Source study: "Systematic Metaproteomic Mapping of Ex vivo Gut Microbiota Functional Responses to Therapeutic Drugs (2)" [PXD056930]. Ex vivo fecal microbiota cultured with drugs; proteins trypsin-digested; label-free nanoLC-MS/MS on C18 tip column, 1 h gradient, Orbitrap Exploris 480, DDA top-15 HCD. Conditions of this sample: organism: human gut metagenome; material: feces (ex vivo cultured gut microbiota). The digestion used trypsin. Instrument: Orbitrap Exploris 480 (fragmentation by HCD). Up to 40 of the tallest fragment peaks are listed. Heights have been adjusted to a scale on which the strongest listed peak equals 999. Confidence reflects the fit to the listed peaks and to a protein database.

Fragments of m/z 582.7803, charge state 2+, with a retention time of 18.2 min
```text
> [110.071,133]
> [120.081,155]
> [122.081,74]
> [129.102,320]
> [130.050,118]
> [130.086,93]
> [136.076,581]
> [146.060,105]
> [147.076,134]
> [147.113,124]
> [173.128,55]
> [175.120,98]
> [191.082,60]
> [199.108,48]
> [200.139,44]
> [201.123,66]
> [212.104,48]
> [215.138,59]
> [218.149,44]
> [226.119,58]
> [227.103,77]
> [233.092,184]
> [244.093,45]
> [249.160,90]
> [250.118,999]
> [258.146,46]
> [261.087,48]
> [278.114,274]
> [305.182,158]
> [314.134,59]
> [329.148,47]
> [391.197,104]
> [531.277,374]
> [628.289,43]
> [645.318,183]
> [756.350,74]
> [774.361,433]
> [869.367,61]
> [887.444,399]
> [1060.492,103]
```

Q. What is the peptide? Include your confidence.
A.
1. NYIENPESAK | 0.99

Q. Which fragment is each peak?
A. 250.118 = a2 | 136.076 = imm Y | 774.361 = y7 | 887.444 = y8 | 531.277 = y5 | 129.102 = y1-H2O | 278.114 = b2 | 645.318 = y6 | 305.182 = y3 | 147.113 = y1 | 391.197 = b3 | 130.086 = y1-NH3 | 227.103 = int PE | 756.350 = y7-H2O | 201.123 = y2-NH3 | 314.134 = int PES | 199.108 = int PE-CO | 261.087 = b2-NH3 | 212.104 = int NP | 244.093 = int EN | 218.149 = y2 | 200.139 = y2-H2O | 628.289 = y6-NH3

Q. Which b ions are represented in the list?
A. b2 and b3.

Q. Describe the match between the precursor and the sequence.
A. Theoretical m/z 582.7802; mass error +0.2 ppm.